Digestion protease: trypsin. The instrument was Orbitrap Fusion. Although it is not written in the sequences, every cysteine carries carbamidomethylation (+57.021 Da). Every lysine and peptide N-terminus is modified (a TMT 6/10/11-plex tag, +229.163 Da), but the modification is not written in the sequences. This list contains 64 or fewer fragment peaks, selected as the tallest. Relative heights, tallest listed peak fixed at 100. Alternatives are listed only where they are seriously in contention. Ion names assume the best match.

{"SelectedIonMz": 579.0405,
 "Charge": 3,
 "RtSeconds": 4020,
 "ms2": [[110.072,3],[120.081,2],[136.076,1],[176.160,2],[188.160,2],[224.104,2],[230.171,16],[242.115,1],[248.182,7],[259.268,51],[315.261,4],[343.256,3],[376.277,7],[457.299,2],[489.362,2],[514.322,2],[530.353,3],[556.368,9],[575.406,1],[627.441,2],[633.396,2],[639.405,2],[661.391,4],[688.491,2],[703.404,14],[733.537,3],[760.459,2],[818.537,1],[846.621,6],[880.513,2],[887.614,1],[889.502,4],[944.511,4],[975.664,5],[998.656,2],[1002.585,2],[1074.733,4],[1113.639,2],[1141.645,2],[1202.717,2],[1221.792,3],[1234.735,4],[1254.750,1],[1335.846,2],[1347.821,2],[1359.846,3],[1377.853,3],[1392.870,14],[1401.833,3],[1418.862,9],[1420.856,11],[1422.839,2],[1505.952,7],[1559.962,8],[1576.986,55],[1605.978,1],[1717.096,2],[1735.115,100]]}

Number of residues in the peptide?
9 amino acid residues.

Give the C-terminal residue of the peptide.
Lysine, written K.

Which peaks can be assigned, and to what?
120.081 Imm-F, 230.171 tag ion, 315.261 a1, 343.256 b1, 376.277 y1, 514.322 b3, 633.396 a4, 661.391 b4, 733.537 y2, 760.459 b5, 846.621 y3, 889.502 b6, 975.664 y4, 1002.585 b7, 1074.733 y5, 1221.792 y6, 1335.846 y7, 1359.846 b8, 1392.870 y8, 1735.115 p

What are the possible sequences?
{"IGNFVEIKK": "99%"}

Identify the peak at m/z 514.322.
m/z 514.322 represents b3, namely the first 3 residues (IGN), charge 1+.

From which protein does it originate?
Bifunctional protein GlmU (glmU, P14192), residues 344 to 352.

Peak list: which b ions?
b1, b3, b4, b5, b6, b7 and b8.